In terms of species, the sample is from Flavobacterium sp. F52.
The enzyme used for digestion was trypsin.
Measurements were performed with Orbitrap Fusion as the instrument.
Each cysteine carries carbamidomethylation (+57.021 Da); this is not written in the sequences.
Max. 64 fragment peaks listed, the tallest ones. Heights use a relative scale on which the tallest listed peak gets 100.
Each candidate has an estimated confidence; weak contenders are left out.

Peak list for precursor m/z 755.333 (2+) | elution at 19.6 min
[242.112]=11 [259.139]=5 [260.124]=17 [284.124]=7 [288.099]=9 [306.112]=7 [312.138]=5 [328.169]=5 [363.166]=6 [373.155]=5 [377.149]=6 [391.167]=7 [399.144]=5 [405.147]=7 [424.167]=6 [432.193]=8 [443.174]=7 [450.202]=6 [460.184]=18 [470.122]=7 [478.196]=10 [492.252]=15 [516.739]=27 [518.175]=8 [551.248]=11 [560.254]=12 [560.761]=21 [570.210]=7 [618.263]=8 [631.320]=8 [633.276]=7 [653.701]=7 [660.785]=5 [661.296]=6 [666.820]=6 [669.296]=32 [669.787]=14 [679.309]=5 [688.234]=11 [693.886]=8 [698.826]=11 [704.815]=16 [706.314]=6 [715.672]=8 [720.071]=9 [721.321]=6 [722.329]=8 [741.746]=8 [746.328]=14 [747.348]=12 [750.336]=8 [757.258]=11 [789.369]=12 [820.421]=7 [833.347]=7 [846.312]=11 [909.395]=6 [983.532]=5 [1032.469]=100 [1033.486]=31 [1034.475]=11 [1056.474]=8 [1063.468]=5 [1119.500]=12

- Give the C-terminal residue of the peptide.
  R, arginine.

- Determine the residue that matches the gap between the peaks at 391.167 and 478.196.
  The gap equals 87.029 and corresponds to serine (S), which has a residue mass of 87.032.

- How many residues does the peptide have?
  A total of 14 residues.

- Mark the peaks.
  1032.469 [y9+], 669.296 [y12++], 516.739 [y9++], 460.184 [b5-H2O+], 260.124 [b3+], 704.815 [y13++], 492.252 [y4+], 746.328 [parent-H2O++], 560.254 [y10++], 1119.500 [y10+], 242.112 [b3-H2O+], 551.248 [y10-H2O++], 478.196 [b5+], 288.099 [SMS-H2O internal], 306.112 [SMS internal], 391.167 [b4+], 363.166 [a4+], 377.149 [ASMS internal], 450.202 [a5+], 721.321 [y6+], 373.155 [b4-H2O+], 660.785 [y12-NH3++]

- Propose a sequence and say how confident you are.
  TASMSPDVNDPGYR
P(correct): 99%

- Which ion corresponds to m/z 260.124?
  m/z 260.124 is labelled b3+, which refers to the first 3 residues (TAS), charge 1+.

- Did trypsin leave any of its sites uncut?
  The peptide contains none.